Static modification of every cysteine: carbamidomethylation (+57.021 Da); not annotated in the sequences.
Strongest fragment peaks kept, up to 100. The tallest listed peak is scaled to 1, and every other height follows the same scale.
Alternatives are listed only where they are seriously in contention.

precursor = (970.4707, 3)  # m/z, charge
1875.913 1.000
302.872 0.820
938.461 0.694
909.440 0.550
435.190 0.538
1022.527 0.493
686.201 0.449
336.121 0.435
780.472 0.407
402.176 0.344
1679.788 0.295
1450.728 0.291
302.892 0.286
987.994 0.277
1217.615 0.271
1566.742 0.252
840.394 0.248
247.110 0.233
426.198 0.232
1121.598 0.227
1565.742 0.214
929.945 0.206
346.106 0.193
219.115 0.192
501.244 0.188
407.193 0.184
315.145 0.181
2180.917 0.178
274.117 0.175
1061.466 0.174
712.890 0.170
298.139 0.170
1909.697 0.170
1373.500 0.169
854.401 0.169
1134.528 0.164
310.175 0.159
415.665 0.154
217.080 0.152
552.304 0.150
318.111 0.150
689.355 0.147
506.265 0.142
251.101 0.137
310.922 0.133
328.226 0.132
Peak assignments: 1875.91 = y17; 938.46 = y17^2+; 909.44 = y7; 435.19 = b4; 1022.53 = y8; 336.12 = b3; 402.18 = internal SWQ; 1679.79 = y15; 1450.73 = y13; 987.99 = y18^2+; 1566.74 = y14 13C; 840.39 = y15^2+; 247.11 = internal M(ox)V; 426.20 = internal PVND; 1121.60 = y9; 1565.74 = y14; 929.95 = y17-NH3^2+; 219.12 = internal M(ox)V-CO; 501.24 = internal VSWQ; 407.19 = a4; 315.15 = internal WQ; 274.12 = internal SW; 310.18 = y2; 552.30 = y4; 318.11 = b3-H2O; 689.36 = y5
Ranking:
* STM(ox)VVSWQVPVNDGGSQVIGYHLEYK | confident, 99%
Modified residues: oxidation on M3
Calculated mass: 2908.4065 Da
Error: -5.6 ppm
Share of listed intensity explained: 63%
Bonds covered: 13 of 25
Organism: Mus musculus
Residues the ladder does not order: S1-M3, V5-Q8, P10-V11, G14-Q17, G20-Y21, L23-E24, Y25-K26

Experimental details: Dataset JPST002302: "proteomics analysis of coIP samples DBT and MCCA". The sample derives from Mus musculus. The sample: genotype: wild type; treatment: anti-MCCA antibody pull-down. The peptides result from digestion with trypsin. MS/MS on Q Exactive, fragmentation by HCD.